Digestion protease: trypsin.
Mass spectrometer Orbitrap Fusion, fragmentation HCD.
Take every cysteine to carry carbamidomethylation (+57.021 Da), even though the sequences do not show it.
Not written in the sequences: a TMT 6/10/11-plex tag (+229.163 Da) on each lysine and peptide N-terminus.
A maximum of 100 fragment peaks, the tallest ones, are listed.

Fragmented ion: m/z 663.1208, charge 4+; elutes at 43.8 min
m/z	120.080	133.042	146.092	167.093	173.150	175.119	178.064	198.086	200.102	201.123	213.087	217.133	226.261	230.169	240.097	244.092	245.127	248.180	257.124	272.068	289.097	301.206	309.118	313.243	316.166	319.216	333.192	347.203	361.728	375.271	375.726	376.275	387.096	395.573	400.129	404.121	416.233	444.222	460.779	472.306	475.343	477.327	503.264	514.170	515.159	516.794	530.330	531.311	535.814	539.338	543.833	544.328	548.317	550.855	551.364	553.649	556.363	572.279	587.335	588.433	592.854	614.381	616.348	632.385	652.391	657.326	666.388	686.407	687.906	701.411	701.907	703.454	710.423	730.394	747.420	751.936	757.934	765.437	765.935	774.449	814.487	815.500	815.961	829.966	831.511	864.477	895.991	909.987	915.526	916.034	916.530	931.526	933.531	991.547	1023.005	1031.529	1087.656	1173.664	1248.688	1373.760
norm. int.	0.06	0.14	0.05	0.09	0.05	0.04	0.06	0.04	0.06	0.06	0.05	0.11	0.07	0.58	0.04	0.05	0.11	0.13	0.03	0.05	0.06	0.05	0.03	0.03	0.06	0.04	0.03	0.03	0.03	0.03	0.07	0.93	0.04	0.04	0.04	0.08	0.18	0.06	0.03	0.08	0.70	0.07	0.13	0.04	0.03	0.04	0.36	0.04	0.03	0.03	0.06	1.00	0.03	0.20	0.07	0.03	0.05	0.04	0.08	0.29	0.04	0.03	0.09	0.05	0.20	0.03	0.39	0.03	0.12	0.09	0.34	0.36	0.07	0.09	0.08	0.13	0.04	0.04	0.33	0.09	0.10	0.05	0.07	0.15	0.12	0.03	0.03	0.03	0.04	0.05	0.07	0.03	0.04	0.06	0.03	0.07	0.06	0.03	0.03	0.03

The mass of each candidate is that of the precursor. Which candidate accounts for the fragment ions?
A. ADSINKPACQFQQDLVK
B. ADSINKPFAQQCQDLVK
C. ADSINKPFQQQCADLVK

B
For the b and y ions, the match counts are 15 for A, 19 for B and 14 for C.

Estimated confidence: 0.99
Fragment annotation:
120.080 → F immonium
133.042 → C(cam) immonium
200.102 → int(AQ)
201.123 → int(SI)
217.133 → int(PF-28)
230.169 → whole tag
244.092 → int(QD)
245.127 → int(PF)
257.124 → int(QQ)
289.097 → int(QC)
301.206 → b1
316.166 → int(PFA)
376.275 → y1
404.121 → int(CQD)
416.233 → b2
444.222 → int(PFAQ)
472.306 → int(NK)
475.343 → y2
503.264 → b3
535.814 → b6-17^2
544.328 → b6^2
572.279 → int(PFAQQ)
592.854 → b7^2
616.348 → b4
666.388 → b8^2
701.907 → b9^2
703.454 → y4
730.394 → b5
765.935 → b10^2
814.487 → y5-17
829.966 → b11^2
831.511 → y5
909.987 → b12^2
991.547 → y6
1023.005 → b14-17^2
1031.529 → b14^2
1087.656 → b6